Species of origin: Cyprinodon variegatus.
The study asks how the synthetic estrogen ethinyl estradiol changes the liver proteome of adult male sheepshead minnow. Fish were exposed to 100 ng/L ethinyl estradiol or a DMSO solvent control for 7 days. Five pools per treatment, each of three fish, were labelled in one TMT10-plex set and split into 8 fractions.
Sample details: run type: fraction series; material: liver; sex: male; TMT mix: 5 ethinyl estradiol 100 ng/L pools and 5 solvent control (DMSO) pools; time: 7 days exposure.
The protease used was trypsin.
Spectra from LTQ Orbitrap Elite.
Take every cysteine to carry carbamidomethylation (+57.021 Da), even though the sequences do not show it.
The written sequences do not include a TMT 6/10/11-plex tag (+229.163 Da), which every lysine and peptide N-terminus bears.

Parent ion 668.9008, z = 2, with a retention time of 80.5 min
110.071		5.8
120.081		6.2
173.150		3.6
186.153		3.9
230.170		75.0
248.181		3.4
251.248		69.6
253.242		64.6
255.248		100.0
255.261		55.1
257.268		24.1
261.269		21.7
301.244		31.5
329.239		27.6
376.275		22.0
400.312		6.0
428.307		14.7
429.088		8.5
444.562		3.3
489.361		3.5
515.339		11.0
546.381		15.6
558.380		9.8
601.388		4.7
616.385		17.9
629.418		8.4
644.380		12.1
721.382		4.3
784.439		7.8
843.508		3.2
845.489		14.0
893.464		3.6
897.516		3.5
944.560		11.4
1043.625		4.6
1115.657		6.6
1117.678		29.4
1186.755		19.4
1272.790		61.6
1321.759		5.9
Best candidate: VVSEM[+15.9949]GIK
Reliability: 99%
Elemental formula: C53[13C]8H107N11[15N]2O17S
Backbone bonds with an ion: 7 of 7
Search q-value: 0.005
Organism: Cyprinodon variegatus
Neutral mass: 1335.787 Da
Order taken from the database: none
Ions assigned: {"376.275": "y1", "489.361": "y2", "546.381": "y3", "329.239": "b1", "428.307": "b2", "515.339": "b3", "644.380": "b4", "629.418": "y4-CH4SO", "845.489": "y6-CH4SO", "944.560": "y7-CH4SO", "784.439": "b6-CH4SO", "301.244": "a1", "400.312": "a2", "616.385": "a4", "230.170": "cleaved tag"}